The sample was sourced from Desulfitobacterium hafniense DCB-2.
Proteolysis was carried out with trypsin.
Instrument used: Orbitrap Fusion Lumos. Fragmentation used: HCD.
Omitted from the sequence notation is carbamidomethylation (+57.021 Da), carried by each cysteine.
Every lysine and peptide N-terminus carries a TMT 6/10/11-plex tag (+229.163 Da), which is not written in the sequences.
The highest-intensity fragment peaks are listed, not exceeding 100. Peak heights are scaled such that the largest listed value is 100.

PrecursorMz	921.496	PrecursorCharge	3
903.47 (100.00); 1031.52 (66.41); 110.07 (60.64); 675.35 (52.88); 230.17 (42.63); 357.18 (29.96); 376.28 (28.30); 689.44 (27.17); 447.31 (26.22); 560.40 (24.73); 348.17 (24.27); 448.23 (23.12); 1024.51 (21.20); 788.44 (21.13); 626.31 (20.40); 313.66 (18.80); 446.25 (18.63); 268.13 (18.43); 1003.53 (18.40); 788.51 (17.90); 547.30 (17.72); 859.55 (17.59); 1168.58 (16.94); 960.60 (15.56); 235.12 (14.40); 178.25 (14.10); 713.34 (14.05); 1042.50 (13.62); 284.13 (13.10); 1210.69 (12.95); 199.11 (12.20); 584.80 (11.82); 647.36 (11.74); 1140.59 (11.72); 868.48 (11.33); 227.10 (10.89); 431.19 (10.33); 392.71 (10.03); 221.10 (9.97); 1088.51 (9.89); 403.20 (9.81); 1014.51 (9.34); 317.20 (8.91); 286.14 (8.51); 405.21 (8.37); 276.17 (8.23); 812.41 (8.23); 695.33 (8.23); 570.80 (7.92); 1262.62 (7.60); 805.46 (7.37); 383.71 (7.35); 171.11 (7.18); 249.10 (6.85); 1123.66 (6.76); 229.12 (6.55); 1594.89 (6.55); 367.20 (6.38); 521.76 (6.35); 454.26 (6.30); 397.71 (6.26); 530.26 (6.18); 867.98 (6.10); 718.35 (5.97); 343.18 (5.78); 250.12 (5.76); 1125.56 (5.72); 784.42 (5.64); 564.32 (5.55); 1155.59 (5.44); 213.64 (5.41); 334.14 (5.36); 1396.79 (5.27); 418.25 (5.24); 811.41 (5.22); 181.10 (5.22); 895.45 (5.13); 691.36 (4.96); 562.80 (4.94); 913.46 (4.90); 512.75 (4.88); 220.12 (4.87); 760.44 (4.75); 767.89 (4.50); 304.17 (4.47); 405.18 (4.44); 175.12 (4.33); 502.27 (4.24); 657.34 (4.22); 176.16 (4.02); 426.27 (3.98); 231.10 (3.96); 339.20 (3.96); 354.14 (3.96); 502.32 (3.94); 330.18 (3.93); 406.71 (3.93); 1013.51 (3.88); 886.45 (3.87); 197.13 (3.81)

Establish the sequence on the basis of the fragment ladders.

A neutral mass of 2761.466 Da follows from the precursor at m/z 921.496 with charge 3+.

We read the y series from the C-terminus, starting from water plus a proton (19.018):
y1 376.28: +357.26 = K(+229.16)
y2 447.31: +71.03 = A
y3 560.40: +113.09 = L/I
y4 689.44: +129.04 = E
y5 788.51: +99.07 = V
y6 859.55: +71.04 = A
y7 960.60: +101.05 = T
y8 1123.66: +163.06 = Y
y9 1210.69: +87.03 = S
y11 1396.79: +186.10 = a gap (could be S + V, in either order)
y13 1594.89: +198.10 = a gap (could be P + T, in either order)
From the final y ion to the whole peptide (MH+): 1167.58 = a gap of unknown composition

Reading the b ions from the N-terminus, with a proton (1.007) as the start:
b1 317.20: +316.19 = S with the terminal +229.16
b2 446.25: +129.05 = E
b3 547.30: +101.05 = T
b4 675.35: +128.05 = Q
b5 788.44: +113.09 = L/I
b6 903.47: +115.03 = D
b7 1031.52: +128.05 = Q
b8 1168.58: +137.06 = H

The steps fix SETQLDQH{198.10}{186.10}SYTAVELAK, where a mass stands for residues that they leave open. L is written for L/I.

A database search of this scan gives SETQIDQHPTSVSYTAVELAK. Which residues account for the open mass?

- PT: calculated 198.100, observed 198.10
- SV: calculated 186.100, observed 186.10
Calculated mass 2761.454 Da; observed 2761.466 Da.

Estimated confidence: very strong
Assigned peaks: {"903.47": "b6", "1031.52": "b7", "110.07": "immonium H", "675.35": "b4", "230.17": "cleaved tag", "357.18": "int QID", "376.28": "y1", "689.44": "y4", "447.31": "y2", "560.40": "y3", "788.44": "b5", "446.25": "b2", "268.13": "int PTS-H2O", "1003.53": "a7", "788.51": "y5", "547.30": "b3", "859.55": "y6", "1168.58": "b8", "960.60": "y7", "235.12": "int HP", "1210.69": "y9", "199.11": "int PT", "584.80": "b8(2+)", "647.36": "a4", "1140.59": "a8", "1014.51": "b7-NH3", "317.20": "b1", "286.14": "int PTS", "171.11": "int AV", "1123.66": "y8", "229.12": "int ID", "1594.89": "y13", "718.35": "b11-H2O(2+)", "1396.79": "y11", "418.25": "a2", "811.41": "b13-H2O(2+)", "181.10": "int PT-H2O", "760.44": "a5", "767.89": "b12-H2O(2+)", "657.34": "b4-H2O", "231.10": "int ET", "1013.51": "b7-H2O", "886.45": "b6-NH3"}